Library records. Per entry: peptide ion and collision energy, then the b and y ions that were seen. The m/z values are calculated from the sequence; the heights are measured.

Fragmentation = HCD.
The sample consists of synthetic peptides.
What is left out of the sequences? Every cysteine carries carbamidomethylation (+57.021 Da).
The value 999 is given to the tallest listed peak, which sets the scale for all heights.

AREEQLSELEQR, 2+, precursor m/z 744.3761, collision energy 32
175.119 380 y1
228.146 110 b2
303.178 999 y2
357.188 70 b3
364.190 10 b6(2+)
407.706 10 b7(2+)
432.220 80 y3
472.228 20 b8(2+)
486.231 240 b4
545.304 290 y4
614.289 80 b5
657.320 20 b11(2+)
674.347 80 y5
708.857 40 y11(2+)
727.373 220 b6
761.379 360 y6
814.405 80 b7
874.463 220 y7
943.448 400 b8
1002.521 220 y8
1056.532 160 b9
1131.564 110 y9
1185.575 529 b10
1260.607 200 y10
1313.633 110 b11

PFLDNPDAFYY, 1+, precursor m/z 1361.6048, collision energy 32
245.128 490 b2
345.145 70 y2
358.213 190 b3
473.239 999 b4
492.213 20 y3
563.250 10 y4
587.282 300 b5
684.335 50 b6
775.330 110 y6
799.362 150 b7
870.399 110 b8
1017.468 50 b9

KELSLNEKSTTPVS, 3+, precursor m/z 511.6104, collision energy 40
106.050 999 y1
205.118 62 y2
258.145 212 b2
302.171 137 y3
371.229 425 b3
458.261 262 b4
515.282 112 b9(2+)
565.806 87 b10(2+)
571.345 350 b5
616.330 125 b11(2+)
685.388 200 b6
814.430 400 b7
942.525 175 b8
1029.557 37 b9

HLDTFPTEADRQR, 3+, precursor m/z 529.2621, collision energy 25
230.143 100 y3(2+)
251.150 400 b2
610.805 200 y10(2+)
668.318 999 y11(2+)
724.860 599 y12(2+)

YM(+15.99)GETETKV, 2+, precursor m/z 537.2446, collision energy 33
118.086 40 y1
246.181 270 y2
311.106 240 b2
347.229 280 y3
368.127 70 b3
455.713 140 y8(2+)
476.271 70 y4
497.170 70 b4
577.319 200 y5
598.218 20 b5
706.362 40 y6
763.383 999 y7
828.308 20 b7
910.419 280 y8

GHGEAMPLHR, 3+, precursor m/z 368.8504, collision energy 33
156.593 40 y2(2+)
175.119 929 y1
195.088 440 b2
252.109 100 b3
261.661 170 y4(2+)
312.178 420 y2
381.152 210 b4
425.262 410 y3
452.189 500 b5
522.315 999 y4
583.229 170 b6
653.355 30 y5
724.392 30 y6

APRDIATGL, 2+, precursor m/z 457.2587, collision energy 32
132.102 769 y1
169.097 20 b2
189.123 999 y2
220.616 50 b4(2+)
277.158 30 b5(2+)
290.171 200 y3
312.677 10 b6(2+)
325.198 60 b3
363.201 30 b7(2+)
391.711 40 b8(2+)
440.225 330 b4
553.309 370 b5
624.346 769 b6
725.394 380 b7
745.420 20 y7
782.416 420 b8
842.473 20 y8

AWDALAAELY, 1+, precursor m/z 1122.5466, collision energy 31
182.081 60 y1
258.124 210 b2
295.165 80 y2
373.151 999 b3
444.188 679 b4
557.272 370 b5
628.309 380 b6
699.346 260 b7
828.389 210 b8
941.473 40 b9